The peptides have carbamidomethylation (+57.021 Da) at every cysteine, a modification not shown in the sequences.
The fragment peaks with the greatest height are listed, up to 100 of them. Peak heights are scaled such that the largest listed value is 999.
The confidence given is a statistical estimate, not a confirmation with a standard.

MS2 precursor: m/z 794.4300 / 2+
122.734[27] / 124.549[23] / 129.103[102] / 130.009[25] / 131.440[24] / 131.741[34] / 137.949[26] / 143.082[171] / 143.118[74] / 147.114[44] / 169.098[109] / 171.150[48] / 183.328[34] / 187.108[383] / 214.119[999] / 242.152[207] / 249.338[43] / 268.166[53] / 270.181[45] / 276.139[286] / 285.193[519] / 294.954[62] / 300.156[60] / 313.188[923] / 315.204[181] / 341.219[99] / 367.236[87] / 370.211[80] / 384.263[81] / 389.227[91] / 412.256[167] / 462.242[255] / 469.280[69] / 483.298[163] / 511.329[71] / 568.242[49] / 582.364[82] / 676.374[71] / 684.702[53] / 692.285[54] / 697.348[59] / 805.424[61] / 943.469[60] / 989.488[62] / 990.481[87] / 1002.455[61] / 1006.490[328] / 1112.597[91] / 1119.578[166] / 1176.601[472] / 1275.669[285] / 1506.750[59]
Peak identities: [(187.108, "y2 +PA"), (315.204, "y3 +K"), (462.242, "y4 +M(ox)"), (676.374, "y6 +TI"), (805.424, "y7 +E"), (1006.490, "y9 +NS"), (1119.578, "y10 +I"), (1176.601, "y11 +G"), (1275.669, "y12 +V"), (143.082, "b2 +AA"), (214.119, "b3 +A"), (313.188, "b4 +V"), (412.256, "b5 +V"), (469.280, "b6 +G"), (582.364, "b7 +I"), (169.098, "y2-H2O"), (511.329, "y5-CH4SO"), (1112.597, "y11-CH4SO"), (285.193, "a4"), (384.263, "a5"), (242.152, "int AAV"), (270.181, "int AVV"), (276.139, "int M(ox)K"), (341.219, "int AAVV"), (389.227, "int IM(ox)K")]
Rank 1: AAAVVGINSETIM(ox)KPA - 99%
Monoisotopic mass: 1586.8338 Da; Mass error: +7.3 ppm; Cleavages seen: 11 of 15; Protein: Bifunctional methylenetetrahydrofolate dehydrogenase/cyclohydrolase, mitochondrial (MTHFD2, P13995); Location: 91-106; Species: Homo sapiens

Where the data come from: The analysed material came from Homo sapiens. Precursors were fragmented using HCD.